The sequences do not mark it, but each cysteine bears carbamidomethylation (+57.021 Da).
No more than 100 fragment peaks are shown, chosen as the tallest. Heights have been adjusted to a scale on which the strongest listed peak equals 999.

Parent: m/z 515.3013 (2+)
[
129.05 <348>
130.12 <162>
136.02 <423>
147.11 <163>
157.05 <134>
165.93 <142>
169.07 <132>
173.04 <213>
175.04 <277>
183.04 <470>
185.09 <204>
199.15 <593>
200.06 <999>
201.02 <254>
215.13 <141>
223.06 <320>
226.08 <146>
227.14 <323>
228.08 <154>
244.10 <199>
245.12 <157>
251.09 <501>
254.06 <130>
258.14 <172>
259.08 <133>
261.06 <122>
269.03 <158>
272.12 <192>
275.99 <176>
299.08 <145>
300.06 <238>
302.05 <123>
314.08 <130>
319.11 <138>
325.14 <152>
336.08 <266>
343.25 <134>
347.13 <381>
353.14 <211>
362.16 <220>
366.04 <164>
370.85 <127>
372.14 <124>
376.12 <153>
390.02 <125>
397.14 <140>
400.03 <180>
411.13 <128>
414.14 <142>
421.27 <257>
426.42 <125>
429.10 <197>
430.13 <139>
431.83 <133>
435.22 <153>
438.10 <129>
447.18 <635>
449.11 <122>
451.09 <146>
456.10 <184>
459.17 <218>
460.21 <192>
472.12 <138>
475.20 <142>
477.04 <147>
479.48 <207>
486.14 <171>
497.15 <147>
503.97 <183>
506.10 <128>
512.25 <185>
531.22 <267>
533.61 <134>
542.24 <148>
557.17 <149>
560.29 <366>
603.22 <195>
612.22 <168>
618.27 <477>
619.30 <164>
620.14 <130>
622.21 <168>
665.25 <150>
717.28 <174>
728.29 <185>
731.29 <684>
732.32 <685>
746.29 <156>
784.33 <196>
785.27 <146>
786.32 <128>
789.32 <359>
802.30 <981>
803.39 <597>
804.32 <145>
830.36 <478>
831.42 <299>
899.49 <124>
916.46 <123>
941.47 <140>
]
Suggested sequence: AQVLSALAEK
Certainty: near certain
Alternatives: none close
Molecular formula: C45H80N12O15 | Matched intensity: 23% | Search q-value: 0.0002 | Protein match: NB-ARC (Tery_4989, Q10V21) | Protein's organism: Trichodesmium erythraeum | Residues the ladder does not order: A1-Q2
Ion assignments: y1-18 = 129.05, y1 = 147.11, b2-17 = 183.04, b2 = 200.06, y2 = 275.99, b3 = 299.08, y3 = 347.13, y4 = 460.21, y5 = 531.22, y6 = 618.27, y6 isotope = 619.30, y7 = 731.29, y8 = 830.36, y8 isotope = 831.42, y9-17 = 941.47

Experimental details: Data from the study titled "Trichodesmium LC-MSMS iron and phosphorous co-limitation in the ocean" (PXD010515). Origin (species): Trichodesmium erythraeum IMS101. Proteins extracted, embedded in polyacrylamide tube gel, reduced, alkylated, trypsin digested, peptides extracted; label-free LC-MS/MS on Orbitrap Fusion. Conditions of this sample: strain: IMS101. The digest was prepared with trypsin. The instrument used was Orbitrap Fusion. The fragment scans are low resolution (about ±0.5 m/z).